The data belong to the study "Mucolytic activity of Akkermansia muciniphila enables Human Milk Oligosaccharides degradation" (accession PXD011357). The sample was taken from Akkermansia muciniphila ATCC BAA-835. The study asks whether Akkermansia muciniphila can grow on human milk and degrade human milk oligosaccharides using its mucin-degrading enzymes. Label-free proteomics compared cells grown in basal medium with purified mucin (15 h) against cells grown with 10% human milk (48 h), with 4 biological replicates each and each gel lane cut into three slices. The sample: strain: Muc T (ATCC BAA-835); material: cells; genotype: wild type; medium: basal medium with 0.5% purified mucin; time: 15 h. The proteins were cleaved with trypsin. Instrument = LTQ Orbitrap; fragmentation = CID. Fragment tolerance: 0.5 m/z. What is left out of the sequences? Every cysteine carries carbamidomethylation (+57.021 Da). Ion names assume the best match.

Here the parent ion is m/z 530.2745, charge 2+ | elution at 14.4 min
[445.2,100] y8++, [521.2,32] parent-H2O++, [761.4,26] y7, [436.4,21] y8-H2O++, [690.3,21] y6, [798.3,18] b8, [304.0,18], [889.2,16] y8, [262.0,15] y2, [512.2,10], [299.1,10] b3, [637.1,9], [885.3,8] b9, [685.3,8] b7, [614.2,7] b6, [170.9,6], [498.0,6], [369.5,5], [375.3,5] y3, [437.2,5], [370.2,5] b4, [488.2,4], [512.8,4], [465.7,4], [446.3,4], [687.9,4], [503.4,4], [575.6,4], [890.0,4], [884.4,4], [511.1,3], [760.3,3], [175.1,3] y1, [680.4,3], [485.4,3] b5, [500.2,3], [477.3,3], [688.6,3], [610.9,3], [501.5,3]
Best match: AVQADEALSR
Confidence: almost certain, 99%
Molecular formula: C43H74N14O17; Monoisotopic mass: 1058.5356 Da; Mass error: -1.1 ppm; Matched intensity: 71%; Source protein: Tubulin/FtsZ GTPase (Amuc_0152, B2ULV2); Position in protein: 146-155; Species: Akkermansia muciniphila; Observed mass: 1058.534 Da